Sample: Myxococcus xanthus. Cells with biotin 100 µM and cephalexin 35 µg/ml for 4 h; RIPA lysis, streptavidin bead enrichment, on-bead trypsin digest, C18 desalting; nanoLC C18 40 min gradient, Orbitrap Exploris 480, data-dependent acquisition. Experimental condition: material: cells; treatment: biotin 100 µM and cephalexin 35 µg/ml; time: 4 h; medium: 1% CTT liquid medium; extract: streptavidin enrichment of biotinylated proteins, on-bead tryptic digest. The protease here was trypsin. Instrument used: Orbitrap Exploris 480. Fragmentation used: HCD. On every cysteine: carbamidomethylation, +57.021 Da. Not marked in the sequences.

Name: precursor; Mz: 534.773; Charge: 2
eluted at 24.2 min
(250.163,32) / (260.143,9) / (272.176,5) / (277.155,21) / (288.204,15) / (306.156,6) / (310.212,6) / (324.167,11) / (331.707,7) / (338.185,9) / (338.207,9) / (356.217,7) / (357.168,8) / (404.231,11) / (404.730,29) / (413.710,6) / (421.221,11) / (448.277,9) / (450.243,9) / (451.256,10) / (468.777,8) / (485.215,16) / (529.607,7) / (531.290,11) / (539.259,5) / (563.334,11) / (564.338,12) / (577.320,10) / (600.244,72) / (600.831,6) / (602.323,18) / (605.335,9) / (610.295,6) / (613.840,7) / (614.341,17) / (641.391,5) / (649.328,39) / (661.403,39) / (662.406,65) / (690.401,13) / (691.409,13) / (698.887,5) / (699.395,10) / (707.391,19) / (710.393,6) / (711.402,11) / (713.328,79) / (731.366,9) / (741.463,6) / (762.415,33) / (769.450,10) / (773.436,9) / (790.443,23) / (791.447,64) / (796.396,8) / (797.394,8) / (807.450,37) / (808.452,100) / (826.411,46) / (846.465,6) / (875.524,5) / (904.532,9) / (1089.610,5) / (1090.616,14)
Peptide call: ELLLDM(+15.99)YR, 99%
Explained intensity: 30%; Backbone bonds with an ion: 5 of 7; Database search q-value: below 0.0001; Protein match: Pyruvate dehydrogenase E1 component subunit alpha (pdhA, A0AAE6FZ56); Neutral mass: 1067.531 Da
Annotated peaks: 338.185 y2+ | 485.215 y3+ | 600.244 y4+ | 713.328 y5+ | 357.168 y5++ | 826.411 y6+ | 413.710 y6++ | 356.217 b3+ | 731.366 b6+ | 421.221 y3-CH4SO+ | 649.328 y5-CH4SO+ | 762.415 y6-CH4SO+ | 338.207 b3-H2O+
Probable second peptide in the scan: SVSVHSQAIIESLTK, charge 3, m/z 533.63; its peaks: 448.277 y4+ | 577.320 y5+ | 690.401 y6+ | 796.396 b8+ | 1089.610 y10+